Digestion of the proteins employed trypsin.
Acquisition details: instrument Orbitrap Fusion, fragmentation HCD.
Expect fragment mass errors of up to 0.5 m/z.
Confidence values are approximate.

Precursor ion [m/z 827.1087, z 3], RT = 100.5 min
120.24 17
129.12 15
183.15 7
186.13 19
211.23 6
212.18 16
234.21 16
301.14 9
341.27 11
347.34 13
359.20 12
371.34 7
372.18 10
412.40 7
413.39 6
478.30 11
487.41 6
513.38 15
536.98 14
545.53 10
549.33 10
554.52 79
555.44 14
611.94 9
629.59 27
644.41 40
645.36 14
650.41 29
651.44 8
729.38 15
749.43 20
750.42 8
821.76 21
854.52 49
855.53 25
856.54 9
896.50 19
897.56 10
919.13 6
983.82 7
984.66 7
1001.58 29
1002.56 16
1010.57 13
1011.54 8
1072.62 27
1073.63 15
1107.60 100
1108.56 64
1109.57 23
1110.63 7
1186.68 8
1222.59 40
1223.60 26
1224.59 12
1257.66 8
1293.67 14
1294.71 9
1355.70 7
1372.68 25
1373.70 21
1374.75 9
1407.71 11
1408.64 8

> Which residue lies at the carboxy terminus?
That is lysine (K).

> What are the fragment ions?
y1-H2O (129.12), y2 (234.21), b3 (341.27), y3 (347.34), b7²⁺ (371.34), b4 (412.40), y4 (478.30), b5 (513.38), b10²⁺ (536.98), y5 (549.33), y10²⁺ (554.52), y11²⁺ (611.94), b12²⁺ (629.59), b6 (644.41), b6 iso1 (645.36), y6 (650.41), y6 iso1 (651.44), y7 (749.43), y7 iso1 (750.42), b8 (854.52), b8 iso1 (855.53), y8 (896.50), y8 iso1 (897.56), b9 or b19²⁺ (1001.58), y9 (1010.57), y9 iso1 (1011.54), b10 (1072.62), b10 iso1 (1073.63), y10 (1107.60), y10 iso1 (1108.56), b11 (1186.68), y11 (1222.59), y11 iso1 (1223.60), b12 (1257.66), y12 (1293.67), y12 iso1 (1294.71), b13-NH3 (1355.70), b13 (1372.68), b13 iso1 (1373.70), y13 (1407.71), y13 iso1 (1408.64)

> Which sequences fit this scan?
* KLVATMPLFANADPNFVTAMLSK - secure

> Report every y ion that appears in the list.
y2, y3, y4, y5, y6, y7, y8, y9, y10, y11, y12 and y13.